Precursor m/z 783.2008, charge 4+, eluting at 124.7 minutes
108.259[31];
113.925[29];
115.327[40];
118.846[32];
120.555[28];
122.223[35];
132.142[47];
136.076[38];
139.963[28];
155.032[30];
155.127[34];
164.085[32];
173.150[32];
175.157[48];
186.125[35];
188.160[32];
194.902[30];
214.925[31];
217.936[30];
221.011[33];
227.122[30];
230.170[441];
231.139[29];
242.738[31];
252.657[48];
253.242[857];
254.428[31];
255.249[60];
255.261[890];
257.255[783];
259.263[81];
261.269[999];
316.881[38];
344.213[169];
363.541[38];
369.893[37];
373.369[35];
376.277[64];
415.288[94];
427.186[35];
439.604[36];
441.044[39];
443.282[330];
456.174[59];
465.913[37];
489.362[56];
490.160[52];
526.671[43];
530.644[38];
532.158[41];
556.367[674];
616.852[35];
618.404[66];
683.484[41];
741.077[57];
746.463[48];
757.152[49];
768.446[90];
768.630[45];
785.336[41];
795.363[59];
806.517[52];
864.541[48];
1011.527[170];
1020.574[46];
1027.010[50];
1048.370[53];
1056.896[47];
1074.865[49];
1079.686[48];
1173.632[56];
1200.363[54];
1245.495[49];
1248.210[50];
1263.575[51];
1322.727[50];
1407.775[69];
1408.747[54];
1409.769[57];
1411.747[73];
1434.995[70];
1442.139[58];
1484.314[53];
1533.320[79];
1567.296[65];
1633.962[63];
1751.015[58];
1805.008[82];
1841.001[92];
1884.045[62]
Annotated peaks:
y1 +K[+229.1629] 376.28
y2 +L 489.36
y3 +E 618.40
y4 +Q 746.46
b1 +[+229.1629]-N 344.21
b2 +V 443.28
b3 +L 556.37
b5 +PD 768.45
b7 +QD 1011.53
a2 415.29
whole tag 230.17
Match: [+229.1629]-NVLPDQDTLDAEK[+229.1629]K[+229.1629]EQELK[+229.1629]
How sure: 99%
Modifications: a TMT 6/10/11-plex tag on the N-terminus, a TMT 6/10/11-plex tag on K13, a TMT 6/10/11-plex tag on K14 and a TMT 6/10/11-plex tag on K19
Chemical formula: C126[13C]16H237N29[15N]4O44
Theoretical neutral mass: 3128.7740 Da
Error: +0.0 ppm
Explained intensity: 24%
Bonds covered: 9 of 18
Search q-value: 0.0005
Protein: Thymosin beta (MGAL_10B004180, A0A8B6DFA7)
Position in protein: 187-205
Protein's organism: Mytilus galloprovincialis
Observed mass: 3128.774 Da
Order taken from the database: P4-D5, Q6-D7, T8-E15

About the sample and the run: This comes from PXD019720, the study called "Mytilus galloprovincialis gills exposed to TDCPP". The sample material stems from Mytilus galloprovincialis. The sample: run type: fraction series; material: gills; mixed conditions: control, solvent control (acetone) and TDCPP 10 µg/L at 7 and 28 days; extract: high pH reversed-phase peptide fraction; fraction: fraction 5. The enzyme used for digestion was trypsin. Instrument of acquisition: LTQ Orbitrap Elite.